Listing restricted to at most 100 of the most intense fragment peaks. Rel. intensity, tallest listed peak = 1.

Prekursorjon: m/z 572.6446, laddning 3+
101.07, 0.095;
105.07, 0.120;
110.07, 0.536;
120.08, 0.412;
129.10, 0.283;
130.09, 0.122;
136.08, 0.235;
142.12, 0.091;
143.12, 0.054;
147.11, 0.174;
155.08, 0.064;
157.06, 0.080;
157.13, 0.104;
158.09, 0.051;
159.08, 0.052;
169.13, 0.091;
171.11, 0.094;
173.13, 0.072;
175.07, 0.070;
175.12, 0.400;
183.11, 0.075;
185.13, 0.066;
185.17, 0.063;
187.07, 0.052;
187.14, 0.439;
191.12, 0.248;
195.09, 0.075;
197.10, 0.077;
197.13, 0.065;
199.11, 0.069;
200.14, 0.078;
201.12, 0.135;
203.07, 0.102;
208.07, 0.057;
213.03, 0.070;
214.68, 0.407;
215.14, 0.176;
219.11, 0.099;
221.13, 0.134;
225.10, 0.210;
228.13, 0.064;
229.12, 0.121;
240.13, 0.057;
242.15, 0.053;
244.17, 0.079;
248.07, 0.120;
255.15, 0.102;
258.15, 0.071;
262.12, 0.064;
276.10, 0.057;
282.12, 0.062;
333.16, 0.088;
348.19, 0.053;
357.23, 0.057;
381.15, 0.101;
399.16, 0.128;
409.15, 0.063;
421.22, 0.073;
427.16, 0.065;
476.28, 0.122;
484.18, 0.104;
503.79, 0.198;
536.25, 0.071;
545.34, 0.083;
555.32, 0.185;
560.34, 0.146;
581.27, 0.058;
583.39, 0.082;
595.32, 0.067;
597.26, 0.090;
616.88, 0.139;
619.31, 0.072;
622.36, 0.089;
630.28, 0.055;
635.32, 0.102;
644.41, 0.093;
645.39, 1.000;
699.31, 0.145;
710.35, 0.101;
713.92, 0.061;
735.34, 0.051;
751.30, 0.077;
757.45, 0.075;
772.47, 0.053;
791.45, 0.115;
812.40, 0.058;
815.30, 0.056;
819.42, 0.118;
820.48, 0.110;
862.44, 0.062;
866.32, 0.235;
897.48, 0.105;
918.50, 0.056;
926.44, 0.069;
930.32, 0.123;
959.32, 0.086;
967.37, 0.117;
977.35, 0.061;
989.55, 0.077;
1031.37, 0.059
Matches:
1. SDSHGLLPTPRPSVPR 99%
Monoisotopic mass: 1714.9115 Da | Precursor error: +0.3 ppm | Share of listed intensity explained: 33% | Protein: CDK5 and ABL1 enzyme substrate 2 (CABLES2, Q9BTV7) | Location: 257-272 | Measured neutral mass: 1714.912 Da | Order taken from the database: S1-D2, P8-R11, P12-P15
Marked peaks:
y1	175.12
y5	555.32
y9^2	503.79
y10^2	560.34
y11^2	616.88
y12^2	645.39
y13^2	713.92
y13^3	476.28
b2	203.07
b4	427.16
b5	484.18
b6	597.26
b7	710.35
y1-17	158.09
y2-17	255.15
y4-17^2	221.13
y7-17	791.45
y9-17	989.55
b4-18	409.15
a2	175.07
a4	399.16
internal SHG	282.12
imm. H	110.07

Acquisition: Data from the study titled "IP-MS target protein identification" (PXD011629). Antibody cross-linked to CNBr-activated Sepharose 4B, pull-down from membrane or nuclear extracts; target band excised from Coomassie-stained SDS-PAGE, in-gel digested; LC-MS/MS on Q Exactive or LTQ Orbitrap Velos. Proteins were digested with trypsin. Fragmentation mode: HCD.